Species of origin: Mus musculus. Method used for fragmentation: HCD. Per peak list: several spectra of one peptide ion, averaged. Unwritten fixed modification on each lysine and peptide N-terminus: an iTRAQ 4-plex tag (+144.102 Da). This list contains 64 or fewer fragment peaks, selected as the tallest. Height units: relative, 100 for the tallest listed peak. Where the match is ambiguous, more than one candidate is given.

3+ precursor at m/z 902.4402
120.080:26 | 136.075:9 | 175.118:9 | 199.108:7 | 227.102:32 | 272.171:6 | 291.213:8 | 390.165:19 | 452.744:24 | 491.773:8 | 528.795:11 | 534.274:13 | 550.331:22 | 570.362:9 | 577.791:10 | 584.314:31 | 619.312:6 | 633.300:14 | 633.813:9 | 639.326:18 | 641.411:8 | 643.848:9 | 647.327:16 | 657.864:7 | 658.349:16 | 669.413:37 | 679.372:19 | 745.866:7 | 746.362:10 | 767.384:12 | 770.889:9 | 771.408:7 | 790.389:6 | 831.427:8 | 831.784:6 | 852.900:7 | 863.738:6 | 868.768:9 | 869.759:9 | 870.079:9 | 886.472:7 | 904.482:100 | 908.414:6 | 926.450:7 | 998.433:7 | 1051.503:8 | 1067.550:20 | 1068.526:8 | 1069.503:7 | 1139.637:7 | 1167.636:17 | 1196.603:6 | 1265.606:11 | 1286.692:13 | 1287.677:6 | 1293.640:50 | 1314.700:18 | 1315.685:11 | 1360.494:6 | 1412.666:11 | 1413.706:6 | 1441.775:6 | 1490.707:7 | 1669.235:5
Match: RTVS(+79.97)VPSEGQFPEYPQEGTTK [0.70]; else RTVSVPS(+79.97)EGQFPEYPQEGTTK [0.15]; else RT(+79.97)VSVPSEGQFPEYPQEGTTK [0.15]
Same sequence; the site is what is uncertain.
Fragment matches, taking the likeliest candidate: Imm-F 120.080 | Imm-Y 136.075 | internal-PE-CO 199.108 | internal-PE 227.102 | y1 291.213 | internal-PEY 390.165 | y7(2+) 452.744 | b8-H3PO4(2+) 491.773 | y8(2+) 534.274 | y4 550.331 | b10-H3PO4(2+) 584.314 | b10(2+) 633.300 | b10(2+) M+1 633.813 | y10(2+) 647.327 | b5-H3PO4 669.413 | y5 679.372 | b12-H2O(2+) 746.362 | b5 767.384 | b13-H3PO4(2+) 770.889 | y6-NH3 790.389 | y7-H2O 886.472 | y7 904.482 | y8 1067.550 | b17-H2O(2+) 1069.503 | b10-H3PO4 1167.636 | y9 1196.603 | b10 1265.606 | y10 1293.640 | b11-H3PO4 1314.700 | b11-H3PO4 M+1 1315.685 | b11 1412.666